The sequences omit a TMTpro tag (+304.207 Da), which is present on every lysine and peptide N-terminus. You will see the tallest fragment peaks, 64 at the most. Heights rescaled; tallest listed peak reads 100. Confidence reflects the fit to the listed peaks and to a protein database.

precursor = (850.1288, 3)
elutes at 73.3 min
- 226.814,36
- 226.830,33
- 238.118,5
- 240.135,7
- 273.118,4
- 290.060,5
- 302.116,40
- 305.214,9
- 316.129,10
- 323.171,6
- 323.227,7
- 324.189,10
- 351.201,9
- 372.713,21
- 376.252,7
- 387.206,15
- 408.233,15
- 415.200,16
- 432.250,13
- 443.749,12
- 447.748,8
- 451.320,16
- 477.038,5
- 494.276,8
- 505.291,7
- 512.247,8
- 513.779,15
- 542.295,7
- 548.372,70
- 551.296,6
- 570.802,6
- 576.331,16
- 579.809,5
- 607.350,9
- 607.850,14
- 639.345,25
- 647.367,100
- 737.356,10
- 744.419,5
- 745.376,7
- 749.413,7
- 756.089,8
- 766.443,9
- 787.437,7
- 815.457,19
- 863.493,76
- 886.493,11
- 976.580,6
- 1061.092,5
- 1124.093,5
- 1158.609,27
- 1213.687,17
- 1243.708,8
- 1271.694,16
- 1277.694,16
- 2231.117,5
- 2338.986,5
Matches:
- AEAAPAATGGGIP(+15.99)GMLPW(+31.99)PK, about even, 45%
- AEAAPAATGGGIPGM(+15.99)LPW(+31.99)PK, about even, 45%
Peaks accounted for (top candidate): [(240.135, "internal-AAP"), (273.118, "internal-TGGG"), (302.116, "internal-P(+15.99)GM"), (305.214, "cleaved tag"), (316.129, "internal-PW(+31.99)"), (376.252, "b1"), (415.200, "internal-IP(+15.99)GM"), (432.250, "y4^2"), (451.320, "y1"), (505.291, "b2"), (548.372, "y2"), (576.331, "b3"), (639.345, "y8^2"), (647.367, "b4"), (744.419, "b5"), (749.413, "y3-NH3"), (766.443, "y3"), (815.457, "b6"), (863.493, "y4"), (886.493, "b7"), (976.580, "y5"), (1158.609, "b11"), (1271.694, "b12"), (1277.694, "y8")]

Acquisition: The proteins underwent trypsin digestion. The data come from Orbitrap Fusion Lumos.